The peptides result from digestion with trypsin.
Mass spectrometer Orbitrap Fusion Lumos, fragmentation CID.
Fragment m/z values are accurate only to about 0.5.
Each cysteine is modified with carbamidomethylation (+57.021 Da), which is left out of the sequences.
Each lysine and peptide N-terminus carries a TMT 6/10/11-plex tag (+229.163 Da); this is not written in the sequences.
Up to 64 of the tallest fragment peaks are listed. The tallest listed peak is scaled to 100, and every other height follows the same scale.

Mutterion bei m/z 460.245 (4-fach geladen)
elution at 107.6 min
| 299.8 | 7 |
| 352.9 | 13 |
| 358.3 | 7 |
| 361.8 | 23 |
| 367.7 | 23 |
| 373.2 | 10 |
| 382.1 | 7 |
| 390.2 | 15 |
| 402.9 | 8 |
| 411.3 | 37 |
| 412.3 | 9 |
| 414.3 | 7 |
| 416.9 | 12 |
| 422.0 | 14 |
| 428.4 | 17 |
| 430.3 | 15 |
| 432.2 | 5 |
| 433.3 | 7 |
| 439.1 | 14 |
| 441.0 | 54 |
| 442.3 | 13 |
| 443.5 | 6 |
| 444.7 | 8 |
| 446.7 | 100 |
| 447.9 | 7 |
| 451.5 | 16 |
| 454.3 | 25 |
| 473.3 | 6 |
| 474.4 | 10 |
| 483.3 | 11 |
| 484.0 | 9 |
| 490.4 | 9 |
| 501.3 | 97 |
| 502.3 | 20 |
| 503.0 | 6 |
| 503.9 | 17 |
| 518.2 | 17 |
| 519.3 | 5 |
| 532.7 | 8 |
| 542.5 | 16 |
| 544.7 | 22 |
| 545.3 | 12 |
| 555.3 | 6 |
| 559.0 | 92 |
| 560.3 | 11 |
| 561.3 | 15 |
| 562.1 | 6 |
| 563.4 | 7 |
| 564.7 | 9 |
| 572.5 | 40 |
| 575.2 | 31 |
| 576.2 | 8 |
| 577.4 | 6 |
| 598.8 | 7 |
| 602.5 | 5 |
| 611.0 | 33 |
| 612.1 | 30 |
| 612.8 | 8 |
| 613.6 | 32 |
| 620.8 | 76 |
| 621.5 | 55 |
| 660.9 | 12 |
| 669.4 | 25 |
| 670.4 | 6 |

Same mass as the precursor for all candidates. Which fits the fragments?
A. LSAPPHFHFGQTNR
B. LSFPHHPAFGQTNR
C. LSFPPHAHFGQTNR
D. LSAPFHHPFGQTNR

A fits best.

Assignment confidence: 0.99
Matched peaks: 390.2: y(3), 416.9: b(6)^2+, 430.3: b(2) or y(7)^2+, 441.0: b(10)^3+, 446.7: y(11)^3+, 473.3: a(3), 483.3: b(3)-H2O, 490.4: b(7)^2+, 501.3: b(3), 502.3: b(3) 13C, 503.9: y(8)^2+, 518.2: y(4), 519.3: y(4) 13C, 559.0: b(8)^2+, 572.5: y(9)^2+, 575.2: y(5), 576.2: y(5) 13C, 620.8: y(10)^2+, 669.4: y(11)^2+